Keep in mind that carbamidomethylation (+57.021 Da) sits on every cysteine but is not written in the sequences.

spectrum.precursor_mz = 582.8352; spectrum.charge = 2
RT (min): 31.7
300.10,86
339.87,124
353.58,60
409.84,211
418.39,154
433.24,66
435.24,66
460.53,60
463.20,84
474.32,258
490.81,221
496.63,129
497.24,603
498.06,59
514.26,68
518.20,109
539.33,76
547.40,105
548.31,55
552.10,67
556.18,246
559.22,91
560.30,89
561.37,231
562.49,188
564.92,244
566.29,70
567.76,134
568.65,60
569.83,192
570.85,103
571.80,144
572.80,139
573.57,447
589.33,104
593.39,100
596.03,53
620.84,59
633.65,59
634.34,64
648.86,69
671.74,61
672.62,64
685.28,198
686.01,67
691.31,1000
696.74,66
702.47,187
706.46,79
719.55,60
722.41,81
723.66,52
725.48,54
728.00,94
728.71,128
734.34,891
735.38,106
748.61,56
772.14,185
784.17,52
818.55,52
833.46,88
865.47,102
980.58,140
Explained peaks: [(518.20, "y5+"), (589.33, "y6+ +A"), (702.47, "y7+ +I"), (865.47, "y8+ +Y"), (433.24, "y8++"), (980.58, "y9+ +D"), (490.81, "y9++"), (547.40, "y10++ +L"), (300.10, "b3+ +ALD"), (463.20, "b4+ +Y"), (734.34, "b7+ +IAS"), (435.24, "a4+"), (706.46, "a7+"), (573.57, "precursor-H2O++"), (735.38, "b7+ isotope")]
Suggested sequence: ALDYIASKGVK (confident)
Modifications: none | Elemental formula: C53H89N13O16 | Monoisotopic mass: 1163.6550 Da | Share of listed intensity explained: 30% | Bond coverage: 7 of 10 | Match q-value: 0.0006 | From protein: Alpha-actinin-2 (Actn2, Q9JI91) | Residues: 103-113 | Species: Mus musculus | Neutral mass: 1163.656 Da

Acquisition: Sample species: Mus musculus. Experimental condition: strain: C57BL/6J; material: soleus muscle; treatment: hindlimb unloading. The sample was digested using trypsin. Data were collected on LTQ Orbitrap Elite. Fragment m/z values are accurate only to about 0.5.